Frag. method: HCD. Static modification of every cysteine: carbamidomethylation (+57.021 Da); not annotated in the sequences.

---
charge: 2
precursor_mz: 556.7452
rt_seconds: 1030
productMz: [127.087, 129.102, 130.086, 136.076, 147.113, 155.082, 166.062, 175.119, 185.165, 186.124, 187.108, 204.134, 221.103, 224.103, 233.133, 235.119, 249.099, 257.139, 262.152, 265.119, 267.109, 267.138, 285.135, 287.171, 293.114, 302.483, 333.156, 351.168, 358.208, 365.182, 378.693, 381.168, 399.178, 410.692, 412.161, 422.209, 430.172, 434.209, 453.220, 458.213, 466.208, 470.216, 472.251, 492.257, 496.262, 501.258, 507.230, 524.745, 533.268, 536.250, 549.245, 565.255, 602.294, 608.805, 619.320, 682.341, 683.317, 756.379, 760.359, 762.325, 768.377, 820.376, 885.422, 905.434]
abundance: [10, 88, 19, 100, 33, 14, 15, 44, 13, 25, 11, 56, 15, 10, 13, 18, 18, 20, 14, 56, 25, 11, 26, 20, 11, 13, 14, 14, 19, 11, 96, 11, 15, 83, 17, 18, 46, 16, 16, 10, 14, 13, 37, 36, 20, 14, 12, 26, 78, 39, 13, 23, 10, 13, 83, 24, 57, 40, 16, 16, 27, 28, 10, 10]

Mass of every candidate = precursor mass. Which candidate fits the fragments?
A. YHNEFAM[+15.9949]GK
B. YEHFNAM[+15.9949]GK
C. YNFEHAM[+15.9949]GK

YEHFNAM[+15.9949]GK, listed as B. The matched b and y ions number 5 for A, 11 for B and 5 for C.

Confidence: 0.99
Annotation: {"y1-H2O": 129.102, "y1-NH3": 130.086, "Imm-Y": 136.076, "y1": 147.113, "y2-H2O": 186.124, "y2-NH3": 187.108, "y2": 204.134, "a2": 265.119, "y3-CH4SO": 287.171, "b2": 293.114, "internal FNA": 333.156, "y3": 351.168, "y4-CH4SO": 358.208, "y7-CH4SO++": 378.693, "internal HFN": 399.178, "y7++": 410.692, "b3-H2O": 412.161, "y4": 422.209, "b3": 430.172, "y8-H2O++": 466.208, "internal HFNA": 470.216, "y5-CH4SO": 472.251, "prec-CH4SO++": 524.745, "y5": 536.250, "y6-CH4SO": 619.320, "y6": 683.317, "y7-CH4SO": 756.379, "b6": 762.325, "y7": 820.376, "y8-CH4SO": 885.422}